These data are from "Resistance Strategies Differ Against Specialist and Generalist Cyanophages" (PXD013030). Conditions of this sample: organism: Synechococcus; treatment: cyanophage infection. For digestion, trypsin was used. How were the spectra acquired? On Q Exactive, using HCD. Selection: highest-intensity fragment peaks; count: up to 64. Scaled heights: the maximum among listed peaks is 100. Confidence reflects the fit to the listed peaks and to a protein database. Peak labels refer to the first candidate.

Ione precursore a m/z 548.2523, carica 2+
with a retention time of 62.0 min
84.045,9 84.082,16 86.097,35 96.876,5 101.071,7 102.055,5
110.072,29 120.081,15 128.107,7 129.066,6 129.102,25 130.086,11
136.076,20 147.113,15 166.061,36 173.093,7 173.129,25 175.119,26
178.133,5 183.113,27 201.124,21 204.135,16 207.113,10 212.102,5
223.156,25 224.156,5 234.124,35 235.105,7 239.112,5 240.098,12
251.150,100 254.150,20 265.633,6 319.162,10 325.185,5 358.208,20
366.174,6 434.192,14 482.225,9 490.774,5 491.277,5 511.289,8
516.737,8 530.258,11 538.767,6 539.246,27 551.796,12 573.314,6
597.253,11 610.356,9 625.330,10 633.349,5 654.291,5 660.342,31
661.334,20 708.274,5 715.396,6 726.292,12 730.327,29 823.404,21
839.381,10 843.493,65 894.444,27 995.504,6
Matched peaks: 84.045 [immonium E-18], 84.082 [immonium K-17], 86.097 [immonium L/I], 101.071 [a1], 102.055 [immonium E], 129.102 [y1-18], 130.086 [y1-17], 136.076 [immonium Y], 147.113 [y1], 239.112 [b2-18], 240.098 [b2-17], 319.162 [y2], 482.225 [y3], 539.246 [parent-18^2+], 597.253 [y4], 726.292 [y5], 839.381 [y6]
Proposed peptide: QQIEDYD(cam)K, more likely than not